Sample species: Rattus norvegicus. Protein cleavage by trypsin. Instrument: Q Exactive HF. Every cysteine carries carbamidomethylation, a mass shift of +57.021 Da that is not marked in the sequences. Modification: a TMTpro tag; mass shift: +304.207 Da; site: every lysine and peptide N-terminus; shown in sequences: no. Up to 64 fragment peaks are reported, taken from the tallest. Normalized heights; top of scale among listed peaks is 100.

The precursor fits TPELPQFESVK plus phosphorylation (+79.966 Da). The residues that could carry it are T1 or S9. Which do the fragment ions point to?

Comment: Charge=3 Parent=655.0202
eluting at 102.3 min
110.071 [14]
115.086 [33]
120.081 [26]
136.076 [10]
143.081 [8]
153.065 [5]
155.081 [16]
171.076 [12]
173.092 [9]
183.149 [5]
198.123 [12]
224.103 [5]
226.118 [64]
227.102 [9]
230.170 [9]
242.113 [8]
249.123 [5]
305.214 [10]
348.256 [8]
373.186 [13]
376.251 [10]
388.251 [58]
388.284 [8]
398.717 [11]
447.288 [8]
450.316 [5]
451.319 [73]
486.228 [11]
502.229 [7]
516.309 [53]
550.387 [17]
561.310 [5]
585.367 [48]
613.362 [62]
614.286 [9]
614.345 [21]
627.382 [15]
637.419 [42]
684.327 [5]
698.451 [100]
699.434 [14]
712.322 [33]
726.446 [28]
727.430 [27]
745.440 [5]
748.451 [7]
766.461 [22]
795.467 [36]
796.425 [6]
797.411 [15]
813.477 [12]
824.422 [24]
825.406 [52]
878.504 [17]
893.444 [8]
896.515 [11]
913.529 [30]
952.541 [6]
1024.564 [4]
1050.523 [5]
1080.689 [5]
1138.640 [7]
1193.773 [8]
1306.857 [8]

T(+79.97)PELPQFESVK, modified at T1. y3 at 637.419, b3 at 712.322 and b4 at 825.406: consistent with T1, not with S9.

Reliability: 99%
Ion assignments: 120.081 = immonium F; 305.214 = tag ion; 373.186 = internal-PQF; 451.319 = y1; 486.228 = b1; 502.229 = internal-PQFE; 550.387 = y2; 561.310 = y7-NH3++; 614.345 = b3-H3PO4; 637.419 = y3; 684.327 = a3; 712.322 = b3; 727.430 = b4-H3PO4; 748.451 = y4-H2O; 766.461 = y4; 797.411 = a4; 825.406 = b4; 913.529 = y5; 952.541 = b6-H3PO4; 1024.564 = y6-NH3; 1050.523 = b6; 1138.640 = y7